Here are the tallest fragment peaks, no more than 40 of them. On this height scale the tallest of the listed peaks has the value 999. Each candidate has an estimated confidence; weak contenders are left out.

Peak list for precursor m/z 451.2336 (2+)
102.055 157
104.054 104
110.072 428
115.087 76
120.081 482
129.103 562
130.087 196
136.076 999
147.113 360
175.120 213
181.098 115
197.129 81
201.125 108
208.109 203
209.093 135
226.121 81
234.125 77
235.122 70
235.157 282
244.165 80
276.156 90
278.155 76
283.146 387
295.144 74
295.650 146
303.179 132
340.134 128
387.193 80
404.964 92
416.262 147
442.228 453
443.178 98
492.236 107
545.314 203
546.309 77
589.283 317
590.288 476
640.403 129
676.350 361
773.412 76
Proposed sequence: QPMELQR - 99%
Modified residues: none
Backbone bonds with an ion: 6 of 6
Measured neutral mass: 900.453 Da
Matched peaks:
m/z 175.120: y1
m/z 303.179: y2
m/z 416.262: y3
m/z 545.314: y4
m/z 676.350: y5
m/z 773.412: y6
m/z 226.121: b2
m/z 208.109: b2-H2O
m/z 209.093: b2-NH3
m/z 340.134: b3-NH3
m/z 442.228: precursor-H2O(2+)
m/z 102.055: immonium E
m/z 104.054: immonium M

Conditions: Material from Saccharomyces cerevisiae was analysed. Digestion of the proteins employed trypsin. Fragmentation was carried out by HCD.